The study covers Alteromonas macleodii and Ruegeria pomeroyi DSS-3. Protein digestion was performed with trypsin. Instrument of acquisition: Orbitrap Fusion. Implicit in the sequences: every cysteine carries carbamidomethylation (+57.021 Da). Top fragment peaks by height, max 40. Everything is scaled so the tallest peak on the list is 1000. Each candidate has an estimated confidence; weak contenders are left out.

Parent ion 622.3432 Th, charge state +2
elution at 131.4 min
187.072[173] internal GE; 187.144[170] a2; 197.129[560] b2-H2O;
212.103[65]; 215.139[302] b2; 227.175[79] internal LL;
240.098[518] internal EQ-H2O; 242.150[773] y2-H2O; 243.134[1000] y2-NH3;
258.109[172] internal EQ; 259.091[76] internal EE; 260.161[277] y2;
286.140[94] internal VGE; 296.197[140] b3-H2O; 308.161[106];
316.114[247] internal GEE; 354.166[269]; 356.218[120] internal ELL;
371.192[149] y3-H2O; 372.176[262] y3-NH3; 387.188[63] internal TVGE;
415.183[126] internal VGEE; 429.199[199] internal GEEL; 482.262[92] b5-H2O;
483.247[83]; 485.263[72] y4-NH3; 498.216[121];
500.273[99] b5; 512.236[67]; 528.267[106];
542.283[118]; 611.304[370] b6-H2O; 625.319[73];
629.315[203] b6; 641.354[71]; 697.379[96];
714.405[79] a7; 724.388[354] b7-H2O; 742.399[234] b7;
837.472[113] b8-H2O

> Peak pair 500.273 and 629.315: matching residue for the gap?
The separation is 129.042, consistent with glutamate (E) at residue mass 129.043.

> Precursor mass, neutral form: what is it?
It is 1242.672 Da, since (m/z − 1.00728) × 2 gives that value.

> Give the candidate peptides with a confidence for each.
* LTVGEELLEQI | very strong, 99%